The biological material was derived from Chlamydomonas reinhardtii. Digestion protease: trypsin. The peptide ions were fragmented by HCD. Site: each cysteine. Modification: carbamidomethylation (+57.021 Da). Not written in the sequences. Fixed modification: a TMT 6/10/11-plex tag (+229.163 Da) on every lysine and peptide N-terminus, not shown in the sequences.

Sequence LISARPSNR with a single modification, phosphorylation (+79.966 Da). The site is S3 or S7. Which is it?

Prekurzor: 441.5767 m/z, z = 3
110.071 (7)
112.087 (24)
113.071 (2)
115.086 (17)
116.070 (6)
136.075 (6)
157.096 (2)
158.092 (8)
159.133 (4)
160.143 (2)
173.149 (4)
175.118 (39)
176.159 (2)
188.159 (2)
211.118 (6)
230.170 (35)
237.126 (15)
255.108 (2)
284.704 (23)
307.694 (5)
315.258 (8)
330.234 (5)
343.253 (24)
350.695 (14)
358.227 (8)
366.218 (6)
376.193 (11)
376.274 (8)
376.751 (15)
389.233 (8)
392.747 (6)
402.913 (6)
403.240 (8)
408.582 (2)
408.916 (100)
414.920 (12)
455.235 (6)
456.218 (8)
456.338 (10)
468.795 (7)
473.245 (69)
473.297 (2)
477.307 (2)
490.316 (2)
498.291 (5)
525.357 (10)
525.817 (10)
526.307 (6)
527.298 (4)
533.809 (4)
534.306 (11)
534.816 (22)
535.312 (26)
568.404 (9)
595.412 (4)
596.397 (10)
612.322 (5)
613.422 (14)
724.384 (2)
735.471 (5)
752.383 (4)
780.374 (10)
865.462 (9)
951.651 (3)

The location is S3: LIS[Phospho]ARPSNR. The ion evidence from y4^2 at 237.126, y6^2 at 350.695 and y4 at 473.245 matches a modified S3 and not a modification on S7.

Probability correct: 0.99
Labelled peaks: {"imm. R-NH3": 112.087, "y1-NH3": 158.092, "y1": 175.118, "intact tag": 230.170, "y4^2": 237.126, "a1": 315.258, "b1": 343.253, "y6^2": 350.695, "y3": 376.193, "b5-H3PO4^2": 376.751, "precursor-H3PO4^3": 408.916, "y4-H2O": 455.235, "y4-NH3": 456.218, "b2": 456.338, "b7-H3PO4^2": 468.795, "y4": 473.245, "b3-H3PO4": 525.357, "b8-H3PO4^2": 525.817, "b4-H3PO4": 596.397, "y5-NH3": 612.322}